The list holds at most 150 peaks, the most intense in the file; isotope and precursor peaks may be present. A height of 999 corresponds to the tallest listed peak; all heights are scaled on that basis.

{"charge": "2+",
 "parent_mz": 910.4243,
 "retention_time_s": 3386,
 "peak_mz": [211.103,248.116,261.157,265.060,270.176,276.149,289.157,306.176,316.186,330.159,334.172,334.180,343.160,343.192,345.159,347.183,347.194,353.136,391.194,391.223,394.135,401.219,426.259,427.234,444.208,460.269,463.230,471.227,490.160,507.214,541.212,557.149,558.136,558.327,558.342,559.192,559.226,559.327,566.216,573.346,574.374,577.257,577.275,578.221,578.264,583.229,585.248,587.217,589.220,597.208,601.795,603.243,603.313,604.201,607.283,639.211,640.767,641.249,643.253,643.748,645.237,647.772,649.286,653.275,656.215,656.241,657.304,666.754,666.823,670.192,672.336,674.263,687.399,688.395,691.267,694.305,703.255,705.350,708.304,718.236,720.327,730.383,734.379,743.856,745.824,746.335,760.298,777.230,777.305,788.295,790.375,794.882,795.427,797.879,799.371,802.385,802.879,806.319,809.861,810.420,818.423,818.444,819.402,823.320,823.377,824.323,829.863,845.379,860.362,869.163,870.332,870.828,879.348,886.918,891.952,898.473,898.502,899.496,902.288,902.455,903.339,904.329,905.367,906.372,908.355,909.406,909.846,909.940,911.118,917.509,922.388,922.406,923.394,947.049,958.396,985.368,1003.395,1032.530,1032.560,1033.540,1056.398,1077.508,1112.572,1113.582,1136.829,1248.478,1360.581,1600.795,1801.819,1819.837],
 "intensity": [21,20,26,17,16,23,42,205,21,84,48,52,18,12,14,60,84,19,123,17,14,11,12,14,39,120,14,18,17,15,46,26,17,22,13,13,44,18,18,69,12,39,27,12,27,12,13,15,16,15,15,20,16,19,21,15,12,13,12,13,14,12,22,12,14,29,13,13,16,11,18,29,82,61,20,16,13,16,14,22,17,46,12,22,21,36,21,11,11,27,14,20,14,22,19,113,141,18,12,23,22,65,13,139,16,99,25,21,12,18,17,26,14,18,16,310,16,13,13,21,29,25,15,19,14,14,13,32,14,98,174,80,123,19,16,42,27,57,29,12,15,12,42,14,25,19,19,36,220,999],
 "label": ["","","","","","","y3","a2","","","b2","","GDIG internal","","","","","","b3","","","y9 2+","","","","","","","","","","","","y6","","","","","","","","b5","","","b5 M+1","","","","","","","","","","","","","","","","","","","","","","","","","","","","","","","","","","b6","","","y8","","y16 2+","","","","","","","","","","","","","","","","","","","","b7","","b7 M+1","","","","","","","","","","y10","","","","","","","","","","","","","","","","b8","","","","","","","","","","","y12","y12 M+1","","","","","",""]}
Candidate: (cam)-YIGADMDVPAGDIGVGGR (confidence 0.75)
Precursor neutral mass: 1818.834 Da

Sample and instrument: Peptides were generated by digestion with trypsin.